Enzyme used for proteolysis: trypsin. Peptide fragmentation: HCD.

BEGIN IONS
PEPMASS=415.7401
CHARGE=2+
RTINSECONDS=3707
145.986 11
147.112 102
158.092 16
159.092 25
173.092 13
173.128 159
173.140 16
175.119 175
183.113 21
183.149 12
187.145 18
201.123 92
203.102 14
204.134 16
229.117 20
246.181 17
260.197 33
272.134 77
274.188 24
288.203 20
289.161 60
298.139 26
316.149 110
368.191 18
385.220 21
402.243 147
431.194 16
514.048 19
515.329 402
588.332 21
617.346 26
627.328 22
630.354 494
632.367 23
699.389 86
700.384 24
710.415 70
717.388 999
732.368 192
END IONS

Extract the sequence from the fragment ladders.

The neutral mass is 829.466 Da for the 2+ precursor at m/z 415.7401.

Reading from the C-terminal end, the y series starts at water plus a proton (19.018):
y1 175.119: +156.101 = R
y2 289.161: +114.042 = N
y3 402.243: +113.082 = L/I
y4 515.329: +113.086 = L/I
y5 630.354: +115.025 = D
y6 717.388: +87.034 = S
Subtracting the last y ion from MH+: 113.08 = L/I

Starting from a proton (1.007), the b series reads from the N-terminus:
b2 201.123: +200.116 = a mass that would fit L/I + S, or T + V
b3 316.149: +115.026 = D

The peptide that matches is ISDLINR, with a calculated mass of 829.466 Da. Caveat: nothing in these steps tells L from I.

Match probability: 99%
Fragment annotation: 717.388 (y6) | 630.354 (y5) | 515.329 (y4) | 175.119 (y1) | 173.128 (a2) | 402.243 (y3) | 316.149 (b3) | 201.123 (b2) | 272.134 (y2-NH3) | 289.161 (y2) | 298.139 (b3-H2O) | 385.220 (y3-NH3) | 183.113 (b2-H2O) | 229.117 (DL internal) | 158.092 (y1-NH3)